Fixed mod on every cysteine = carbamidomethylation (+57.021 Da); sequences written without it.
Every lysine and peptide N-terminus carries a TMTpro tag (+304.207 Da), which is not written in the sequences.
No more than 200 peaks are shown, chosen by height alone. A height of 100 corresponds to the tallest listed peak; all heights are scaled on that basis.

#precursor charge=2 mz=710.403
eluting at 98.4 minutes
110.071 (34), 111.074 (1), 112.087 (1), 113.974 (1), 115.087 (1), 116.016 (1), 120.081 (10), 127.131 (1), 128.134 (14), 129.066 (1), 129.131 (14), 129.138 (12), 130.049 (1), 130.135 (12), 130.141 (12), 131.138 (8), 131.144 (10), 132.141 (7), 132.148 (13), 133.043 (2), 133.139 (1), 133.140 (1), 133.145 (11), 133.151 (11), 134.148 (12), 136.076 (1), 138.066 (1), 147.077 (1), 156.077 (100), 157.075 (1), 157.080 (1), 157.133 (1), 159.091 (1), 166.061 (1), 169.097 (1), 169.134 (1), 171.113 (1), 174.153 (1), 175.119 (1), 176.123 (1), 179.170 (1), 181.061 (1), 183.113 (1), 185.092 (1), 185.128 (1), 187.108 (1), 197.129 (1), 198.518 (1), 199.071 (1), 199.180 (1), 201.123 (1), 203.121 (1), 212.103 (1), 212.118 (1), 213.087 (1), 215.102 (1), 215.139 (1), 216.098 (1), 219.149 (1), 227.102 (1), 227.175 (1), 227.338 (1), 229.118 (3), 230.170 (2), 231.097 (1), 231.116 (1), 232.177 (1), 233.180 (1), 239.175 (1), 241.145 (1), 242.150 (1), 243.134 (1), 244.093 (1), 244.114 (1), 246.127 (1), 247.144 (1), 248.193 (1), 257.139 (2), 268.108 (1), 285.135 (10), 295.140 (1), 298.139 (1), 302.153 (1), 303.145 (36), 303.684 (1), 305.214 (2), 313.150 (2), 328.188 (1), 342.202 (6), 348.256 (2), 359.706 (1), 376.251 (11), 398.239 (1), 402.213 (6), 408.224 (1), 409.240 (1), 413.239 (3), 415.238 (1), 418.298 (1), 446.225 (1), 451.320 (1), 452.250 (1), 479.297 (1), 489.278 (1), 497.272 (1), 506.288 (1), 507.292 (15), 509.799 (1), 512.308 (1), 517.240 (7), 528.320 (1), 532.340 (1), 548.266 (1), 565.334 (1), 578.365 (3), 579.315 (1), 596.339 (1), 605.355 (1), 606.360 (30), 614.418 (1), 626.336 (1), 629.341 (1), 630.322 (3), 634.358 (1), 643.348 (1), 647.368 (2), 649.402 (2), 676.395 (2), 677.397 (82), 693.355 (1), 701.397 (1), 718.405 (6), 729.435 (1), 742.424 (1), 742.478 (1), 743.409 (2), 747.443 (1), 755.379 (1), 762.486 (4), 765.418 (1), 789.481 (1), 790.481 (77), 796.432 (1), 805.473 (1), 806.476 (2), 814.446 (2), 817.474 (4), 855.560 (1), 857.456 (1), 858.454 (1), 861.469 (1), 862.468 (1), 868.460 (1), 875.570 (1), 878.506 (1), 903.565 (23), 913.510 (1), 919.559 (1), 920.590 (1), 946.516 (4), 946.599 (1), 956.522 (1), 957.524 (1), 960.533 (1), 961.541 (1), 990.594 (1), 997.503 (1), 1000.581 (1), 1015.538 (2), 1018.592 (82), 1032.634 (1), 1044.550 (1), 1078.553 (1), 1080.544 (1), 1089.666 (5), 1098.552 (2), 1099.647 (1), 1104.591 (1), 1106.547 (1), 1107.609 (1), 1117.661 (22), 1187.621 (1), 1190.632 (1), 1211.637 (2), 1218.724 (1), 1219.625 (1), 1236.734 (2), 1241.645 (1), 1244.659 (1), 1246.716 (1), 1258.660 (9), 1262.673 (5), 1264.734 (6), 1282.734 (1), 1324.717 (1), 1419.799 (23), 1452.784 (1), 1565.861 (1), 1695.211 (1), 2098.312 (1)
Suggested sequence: AMVALIDVFH
Certainty: 0.99
Calculated mass: 1418.7916 Da
Intensity explained: 88%
From protein: Protein S100-B (S100b, P04631)
Taxon: Rattus norvegicus
Observed mass: 1418.791 Da
Stretches of unproven order: none
Ion assignments: [(156.077, "y1 +H"), (303.145, "y2 +F"), (402.213, "y3 +V"), (517.240, "y4 +D"), (630.322, "y5 +I"), (743.409, "y6 +L"), (814.446, "y7 +A"), (913.510, "y8 +V"), (1044.550, "y9 +M"), (376.251, "b1 +A"), (507.292, "b2 +M"), (606.360, "b3 +V"), (677.397, "b4 +A"), (790.481, "b5 +L"), (903.565, "b6 +I"), (1018.592, "b7 +D"), (1117.661, "b8 +V"), (1264.734, "b9 +F"), (138.066, "y1-H2O"), (285.135, "y2-H2O"), (796.432, "y7-H2O"), (489.278, "b2-H2O"), (1000.581, "b7-H2O"), (1099.647, "b8-H2O"), (1246.716, "b9-H2O"), (348.256, "a1"), (479.297, "a2"), (578.365, "a3"), (649.402, "a4"), (762.486, "a5"), (875.570, "a6"), (990.594, "a7"), (1089.666, "a8"), (1236.734, "a9"), (701.397, "precursor-H2O++"), (1419.799, "precursor"), (157.133, "internal AL-CO"), (171.113, "internal VA"), (185.128, "internal AL"), (187.108, "internal DV-CO"), (199.180, "internal LI-CO"), (201.123, "internal ID-CO"), (203.121, "internal MV-CO"), (215.102, "internal DV"), (219.149, "internal VF-CO"), (227.175, "internal LI"), (229.118, "internal ID"), (231.116, "internal MV"), (247.144, "internal VF"), (302.153, "internal MVA"), (328.188, "internal IDV"), (342.202, "internal LID"), (413.239, "internal ALID"), (415.238, "internal MVAL"), (110.071, "immonium H"), (120.081, "immonium F"), (305.214, "whole tag"), (127.131, "reporter"), (128.134, "reporter"), (129.131, "reporter"), (129.138, "reporter"), (130.135, "reporter"), (130.141, "reporter"), (131.138, "reporter"), (131.144, "reporter"), (132.141, "reporter"), (132.148, "reporter"), (133.139, "reporter"), (133.140, "reporter"), (133.145, "reporter"), (133.151, "reporter"), (134.148, "reporter"), (111.074, "immonium H 13C"), (157.080, "y1 13C")]

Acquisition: Species: Rattus norvegicus. The sample: material: hippocampus; time: aged (70 weeks old at start); tmt mix: ethanol gavage and water gavage rats; fraction: 14. The peptides come from proteins digested with trypsin. Instrument used: Q Exactive HF.